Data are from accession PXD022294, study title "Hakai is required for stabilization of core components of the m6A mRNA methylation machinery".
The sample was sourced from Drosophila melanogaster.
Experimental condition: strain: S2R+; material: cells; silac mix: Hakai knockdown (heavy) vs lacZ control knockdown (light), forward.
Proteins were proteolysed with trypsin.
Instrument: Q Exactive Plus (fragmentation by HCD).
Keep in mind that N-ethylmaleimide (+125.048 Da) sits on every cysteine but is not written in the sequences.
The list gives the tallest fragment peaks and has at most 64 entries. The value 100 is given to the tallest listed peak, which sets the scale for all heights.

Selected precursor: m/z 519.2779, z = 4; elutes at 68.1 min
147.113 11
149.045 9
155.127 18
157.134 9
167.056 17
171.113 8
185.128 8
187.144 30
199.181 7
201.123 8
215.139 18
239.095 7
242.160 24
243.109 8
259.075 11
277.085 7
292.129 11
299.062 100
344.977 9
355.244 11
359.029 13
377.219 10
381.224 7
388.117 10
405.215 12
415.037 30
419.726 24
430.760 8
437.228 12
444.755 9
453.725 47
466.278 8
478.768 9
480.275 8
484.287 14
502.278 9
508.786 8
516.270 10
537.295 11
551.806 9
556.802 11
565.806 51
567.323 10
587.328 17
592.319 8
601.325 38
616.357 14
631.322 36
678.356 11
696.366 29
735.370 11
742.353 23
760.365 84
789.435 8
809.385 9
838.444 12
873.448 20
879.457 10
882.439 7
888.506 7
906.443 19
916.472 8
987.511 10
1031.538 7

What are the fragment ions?
y1 155.127, y2 242.160, y3 355.244, y4 484.287, y5 631.322, y6 760.365, y7 873.448, y7^2 437.228, b2 215.139, b7 789.435, b8 888.506, b8^2 444.755, b9^2 480.275, b10^2 508.786, b11^2 537.295, b12^2 565.806, b13^2 601.325, y4-H2O 466.278, y5-CH4SO 567.323, y6-CH4SO 696.366, y6-H2O 742.353, b12-H2O^2 556.802, b13-H2O^2 592.319, a2 187.144, int AI-CO 157.134, int VA 171.113, int AI 185.128, int LS 201.123, int AGGG 243.109, int EM(ox)-H2O 259.075, int EM(ox) 277.085

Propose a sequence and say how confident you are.
TIK(+8)HDSVVAGGGAIEM(ox)ELSK(+8)
Conf.: 99%